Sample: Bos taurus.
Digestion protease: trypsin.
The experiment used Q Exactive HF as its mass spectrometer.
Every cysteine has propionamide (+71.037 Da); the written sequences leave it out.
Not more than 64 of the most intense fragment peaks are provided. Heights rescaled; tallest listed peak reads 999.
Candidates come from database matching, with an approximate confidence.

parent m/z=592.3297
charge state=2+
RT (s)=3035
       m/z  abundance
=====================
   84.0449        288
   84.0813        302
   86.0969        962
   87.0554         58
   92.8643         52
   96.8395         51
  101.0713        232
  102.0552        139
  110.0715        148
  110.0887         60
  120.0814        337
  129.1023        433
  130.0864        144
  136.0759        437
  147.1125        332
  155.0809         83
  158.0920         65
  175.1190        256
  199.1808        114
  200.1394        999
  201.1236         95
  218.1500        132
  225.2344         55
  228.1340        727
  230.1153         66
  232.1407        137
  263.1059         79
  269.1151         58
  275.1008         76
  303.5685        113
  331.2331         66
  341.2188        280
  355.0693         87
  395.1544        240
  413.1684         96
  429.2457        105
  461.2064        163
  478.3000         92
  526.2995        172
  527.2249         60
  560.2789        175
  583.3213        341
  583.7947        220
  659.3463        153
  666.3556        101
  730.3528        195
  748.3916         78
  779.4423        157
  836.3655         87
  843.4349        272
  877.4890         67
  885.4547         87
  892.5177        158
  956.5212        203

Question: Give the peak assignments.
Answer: y1 = 147.1125 | y5 = 429.2457 | y6 = 526.2995 | y7 = 583.3213 | y8 = 730.3528 | y9 = 843.4349 | y10 = 956.5212 | b2 = 228.1340 | b3 = 341.2188 | y1-H2O = 129.1023 | y1-NH3 = 130.0864 | y8-CH4SO = 666.3556 | y9-CH4SO = 779.4423 | y10-CH4SO = 892.5177 | a1 = 87.0554 | a2 = 200.1394 | int(GP) = 155.0809 | imm(K-NH3) = 84.0813 | imm(L/I) = 86.0969

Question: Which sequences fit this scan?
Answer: NIILM[+15.9949]GPPGAGK, probability 0.99

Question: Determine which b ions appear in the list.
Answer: b2 and b3.

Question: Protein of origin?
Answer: Threonine synthase like 1 (THNSL1, A0AAA9T2U9), residues 57 to 68.